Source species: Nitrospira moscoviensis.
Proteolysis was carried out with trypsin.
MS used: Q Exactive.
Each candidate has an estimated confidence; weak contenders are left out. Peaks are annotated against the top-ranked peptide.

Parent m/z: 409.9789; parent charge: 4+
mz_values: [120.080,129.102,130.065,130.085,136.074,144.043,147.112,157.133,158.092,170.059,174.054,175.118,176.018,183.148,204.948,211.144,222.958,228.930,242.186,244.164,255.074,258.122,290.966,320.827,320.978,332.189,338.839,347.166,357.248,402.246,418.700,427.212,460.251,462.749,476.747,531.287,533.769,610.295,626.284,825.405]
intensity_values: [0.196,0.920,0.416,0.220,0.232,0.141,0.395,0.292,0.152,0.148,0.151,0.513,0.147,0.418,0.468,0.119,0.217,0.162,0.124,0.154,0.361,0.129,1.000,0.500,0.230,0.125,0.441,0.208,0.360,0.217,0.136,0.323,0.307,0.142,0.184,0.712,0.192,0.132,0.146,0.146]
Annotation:
y1-H2O 129.102
y1-NH3 130.085
y1 147.112
y2-H2O 242.186
y3 357.248
b9-NH3++ 418.700
b9++ 427.212
b10++ 476.747
b11++ 533.769
b6 610.295
Candidate sequences: {"KGTADHVSGVNLTPLK": "90%"}
PTMs: none | Theoretical neutral mass: 1635.8944 Da | Bonds covered: 6 of 15 | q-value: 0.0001 | Protein: Uncharacterized protein (NITMOv2_3952, A0A0K2GI95)